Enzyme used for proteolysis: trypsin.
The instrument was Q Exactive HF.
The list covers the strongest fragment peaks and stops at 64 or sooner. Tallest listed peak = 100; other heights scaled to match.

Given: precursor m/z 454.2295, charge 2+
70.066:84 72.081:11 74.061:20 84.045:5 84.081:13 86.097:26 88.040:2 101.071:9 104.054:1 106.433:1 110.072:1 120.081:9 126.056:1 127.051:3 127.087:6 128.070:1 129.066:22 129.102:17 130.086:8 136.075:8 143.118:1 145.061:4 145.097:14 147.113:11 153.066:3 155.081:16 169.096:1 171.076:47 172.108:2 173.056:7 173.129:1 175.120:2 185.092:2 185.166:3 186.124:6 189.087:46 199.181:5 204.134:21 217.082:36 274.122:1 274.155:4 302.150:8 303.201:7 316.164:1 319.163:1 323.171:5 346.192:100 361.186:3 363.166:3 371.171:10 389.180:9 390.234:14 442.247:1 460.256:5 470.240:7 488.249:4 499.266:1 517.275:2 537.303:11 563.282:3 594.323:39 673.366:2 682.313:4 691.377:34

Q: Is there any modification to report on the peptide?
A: No, there is none to report.

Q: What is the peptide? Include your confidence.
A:
1. TDPGFSVGK: 99%

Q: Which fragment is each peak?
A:
70.066: imm(P)
72.081: imm(V)
74.061: a1
84.081: imm(K-NH3)
88.040: imm(D)
120.081: imm(F)
127.087: int(PG-CO)
129.102: y1-H2O
130.086: y1-NH3
147.113: y1
155.081: int(PG)
186.124: y2-H2O
189.087: a2
204.134: y2
217.082: b2
302.150: int(PGF)
303.201: y3
346.192: y7^2
389.180: int(PGFS)
390.234: y4
488.249: int(PGFSV)
537.303: y5
594.323: y6
673.366: y7-H2O
691.377: y7

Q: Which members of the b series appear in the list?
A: b2.